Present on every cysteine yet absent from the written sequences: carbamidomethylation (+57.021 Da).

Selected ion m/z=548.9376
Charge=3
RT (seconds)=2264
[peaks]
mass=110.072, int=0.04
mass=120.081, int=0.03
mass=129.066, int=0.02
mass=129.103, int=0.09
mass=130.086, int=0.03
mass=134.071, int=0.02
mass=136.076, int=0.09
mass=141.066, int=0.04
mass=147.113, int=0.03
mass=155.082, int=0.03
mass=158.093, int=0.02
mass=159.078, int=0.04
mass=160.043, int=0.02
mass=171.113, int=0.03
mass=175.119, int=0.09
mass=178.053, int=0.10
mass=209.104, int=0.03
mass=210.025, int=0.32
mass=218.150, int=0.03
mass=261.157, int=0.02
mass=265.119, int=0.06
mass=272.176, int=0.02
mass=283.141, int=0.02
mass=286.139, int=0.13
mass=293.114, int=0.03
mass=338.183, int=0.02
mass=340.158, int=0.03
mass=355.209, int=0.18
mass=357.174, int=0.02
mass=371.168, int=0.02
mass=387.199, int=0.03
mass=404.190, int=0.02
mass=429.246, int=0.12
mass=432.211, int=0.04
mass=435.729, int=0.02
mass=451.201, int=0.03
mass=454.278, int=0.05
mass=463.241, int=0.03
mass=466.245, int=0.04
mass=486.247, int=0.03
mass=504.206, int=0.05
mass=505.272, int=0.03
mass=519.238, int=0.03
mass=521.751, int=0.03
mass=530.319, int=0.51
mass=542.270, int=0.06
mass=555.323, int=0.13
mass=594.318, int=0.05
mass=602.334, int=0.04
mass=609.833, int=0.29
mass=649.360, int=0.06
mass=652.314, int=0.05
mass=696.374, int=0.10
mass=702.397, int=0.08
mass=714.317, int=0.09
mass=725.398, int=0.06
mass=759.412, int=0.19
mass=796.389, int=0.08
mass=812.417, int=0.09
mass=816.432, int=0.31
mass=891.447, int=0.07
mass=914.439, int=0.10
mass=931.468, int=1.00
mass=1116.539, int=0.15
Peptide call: ADVAATGQN(+0.98)GGFTVHAK
Reliability: confident
Mods: deamidation on N9 | Chemical formula: C70H109N21O25 | Monoisotopic mass: 1643.7903 Da | Intensity explained: 50% | Bond coverage: 12 of 16 | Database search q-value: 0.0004 | Protein match: Phospholipid/glycerol acyltransferase domain-containing protein (CHLRE_17g707300v5, A0A2K3CPD5) | Protein positions: 368-384 | Neutral mass: 1643.791 Da
Assignments:
| m/z | ion |
|---|---|
| 147.11 | y1 |
| 218.15 | y2 |
| 355.21 | y3 |
| 454.28 | y4 |
| 555.32 | y5 |
| 702.40 | y6 |
| 759.41 | y7 |
| 816.43 | y8 |
| 931.47 | y9 |
| 1116.54 | y11 |
| 286.14 | b3 |
| 357.17 | b4 |
| 714.32 | b15++ |
| 129.10 | y1-H2O |
| 130.09 | y1-NH3 |
| 338.18 | y3-NH3 |
| 914.44 | y9-NH3 |
| 521.75 | y10-NH3++ |
| 159.08 | a2 |
| 171.11 | int(VA) |
| 209.10 | int(HA) |
| 110.07 | imm(H) |
| 120.08 | imm(F) |

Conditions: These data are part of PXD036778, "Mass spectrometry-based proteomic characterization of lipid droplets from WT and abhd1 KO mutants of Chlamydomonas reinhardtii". The sample was sourced from Chlamydomonas reinhardtii. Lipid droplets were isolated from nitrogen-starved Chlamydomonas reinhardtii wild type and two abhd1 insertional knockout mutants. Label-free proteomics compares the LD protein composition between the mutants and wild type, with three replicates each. Experimental condition: material: isolated lipid droplets; treatment: nitrogen starvation; genotype: abhd1-2 knockout. Digestion: trypsin. Which instrument? Q Exactive HF.